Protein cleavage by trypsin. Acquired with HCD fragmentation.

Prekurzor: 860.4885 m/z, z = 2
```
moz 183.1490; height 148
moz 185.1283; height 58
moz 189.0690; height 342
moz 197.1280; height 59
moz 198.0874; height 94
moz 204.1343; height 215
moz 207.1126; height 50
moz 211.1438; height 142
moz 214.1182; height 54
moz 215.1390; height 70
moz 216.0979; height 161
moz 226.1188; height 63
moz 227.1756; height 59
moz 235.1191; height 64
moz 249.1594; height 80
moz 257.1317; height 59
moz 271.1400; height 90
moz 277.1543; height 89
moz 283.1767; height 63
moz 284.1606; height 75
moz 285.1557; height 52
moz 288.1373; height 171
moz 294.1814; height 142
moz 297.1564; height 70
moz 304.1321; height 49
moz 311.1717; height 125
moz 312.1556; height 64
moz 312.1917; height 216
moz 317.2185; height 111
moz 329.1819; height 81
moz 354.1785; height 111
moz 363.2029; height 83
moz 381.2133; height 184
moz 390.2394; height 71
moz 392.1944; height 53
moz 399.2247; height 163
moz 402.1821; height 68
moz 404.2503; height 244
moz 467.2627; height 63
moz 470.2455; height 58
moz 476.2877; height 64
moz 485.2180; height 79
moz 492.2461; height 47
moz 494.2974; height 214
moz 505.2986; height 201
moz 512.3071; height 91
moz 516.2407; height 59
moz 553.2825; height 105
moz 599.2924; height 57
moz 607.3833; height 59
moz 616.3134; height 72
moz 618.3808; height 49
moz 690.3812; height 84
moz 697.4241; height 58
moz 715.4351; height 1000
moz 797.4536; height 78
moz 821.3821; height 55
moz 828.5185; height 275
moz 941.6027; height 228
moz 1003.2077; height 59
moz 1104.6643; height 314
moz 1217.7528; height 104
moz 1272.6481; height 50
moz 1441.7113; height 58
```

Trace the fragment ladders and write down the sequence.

Converting the precursor at m/z 860.4885 (2+) to neutral mass gives 1718.962 Da.

y-ion ladder, read starting at the C-terminus, from H2O plus a proton (19.018):
y2 204.1343: +185.1165 = tentatively G + K, order unknown
y3 317.2185: +113.0842 = L/I
y4 404.2503: +87.0318 = S
y5 505.2986: +101.0483 = T
y6 618.3808: +113.0822 = L/I
y7 715.4351: +97.0543 = P
y8 828.5185: +113.0834 = L/I
y9 941.6027: +113.0842 = L/I
y10 1104.6643: +163.0616 = Y
y11 1217.7528: +113.0885 = L/I
Last y ion to whole peptide (MH+): 502.22 = unidentified residues

b ladder, read from the N-terminal end, beginning with a proton (1.007):
b2 189.0690: +188.0617 = tentatively G + M, or S + T, order unknown
b3 288.1373: +99.0683 = V
b4 402.1821: +114.0448 = N
b6 616.3134: +214.1313 = tentatively L/I + T, order unknown

From b 402.1821, y 1217.7528 and the neutral mass: 101.04 = T

These singly charged ions give only part of the sequence: <188.0617>VNTLYLLPLTSL<185.1165>. L = Leu or Ile.

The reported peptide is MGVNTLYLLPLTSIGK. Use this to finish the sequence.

188.0617 = MG (calculated 188.062)
185.1165 = GK (calculated 185.116)
Total: 1718.964 Da calculated, 1718.962 Da from the precursor.

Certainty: very strong, 99%
Identified fragments:
183.1490 → internal-LP-CO
189.0690 → b2
197.1280 → internal-TL-H2O
198.0874 → internal-NT-H2O
204.1343 → y2
211.1438 → internal-LP
214.1182 → internal-VN
215.1390 → internal-TL
216.0979 → internal-NT
227.1756 → internal-LL
249.1594 → internal-LY-CO
271.1400 → internal-GVN
277.1543 → internal-LY
288.1373 → b3
294.1814 → internal-PLT-H2O
311.1717 → internal-NTL-H2O
312.1917 → internal-PLT
317.2185 → y3
329.1819 → internal-NTL
390.2394 → internal-LYL
399.2247 → internal-PLTS
402.1821 → b4
404.2503 → y4
485.2180 → b5-H2O
492.2461 → internal-NTLY
505.2986 → y5
512.3071 → internal-PLTSI
616.3134 → b6
618.3808 → y6
697.4241 → y7-H2O
715.4351 → y7
828.5185 → y8
941.6027 → y9
1104.6643 → y10
1217.7528 → y11